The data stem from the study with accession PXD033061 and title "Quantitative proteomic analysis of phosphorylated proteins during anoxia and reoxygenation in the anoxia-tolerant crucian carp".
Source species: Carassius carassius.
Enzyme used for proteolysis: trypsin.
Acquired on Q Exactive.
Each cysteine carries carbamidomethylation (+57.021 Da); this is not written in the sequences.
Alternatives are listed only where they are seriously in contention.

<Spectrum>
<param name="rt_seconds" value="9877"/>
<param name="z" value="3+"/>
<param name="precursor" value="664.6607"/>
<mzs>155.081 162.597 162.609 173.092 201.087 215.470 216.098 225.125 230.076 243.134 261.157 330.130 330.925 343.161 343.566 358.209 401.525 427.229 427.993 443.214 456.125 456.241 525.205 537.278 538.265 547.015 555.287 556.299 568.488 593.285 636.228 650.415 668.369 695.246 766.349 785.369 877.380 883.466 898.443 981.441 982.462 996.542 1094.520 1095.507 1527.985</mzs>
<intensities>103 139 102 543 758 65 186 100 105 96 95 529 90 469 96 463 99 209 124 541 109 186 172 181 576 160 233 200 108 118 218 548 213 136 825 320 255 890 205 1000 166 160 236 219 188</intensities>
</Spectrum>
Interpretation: AEELINDLLSQIQS[Phospho]PNK
Reliability: 70%
Runners-up: AEELINDILSQIQS[Phospho]PNK, probability 30%
Leucine and isoleucine cannot be told apart here.
Measured neutral mass: 1990.960 Da
Labelled peaks (best match): y(2) (261.16), y(3) (358.21), y(4) (525.21), y(6) (766.35), y(8) (981.44), y(9) (1094.52), b(2) (201.09), b(3) (330.13), b(4) (443.21), b(5) (556.30), b(7) (785.37), y(4)-H3PO4 (427.23), y(5)-H3PO4 (555.29), y(6)-H3PO4 (668.37), y(7)-NH3 (877.38), y(8)-H3PO4 (883.47), y(9)-H3PO4 (996.54), a(2) (173.09), internal SQ (216.10), internal EL-H2O (225.13), internal ND (230.08), internal EL (243.13), internal IND (343.16)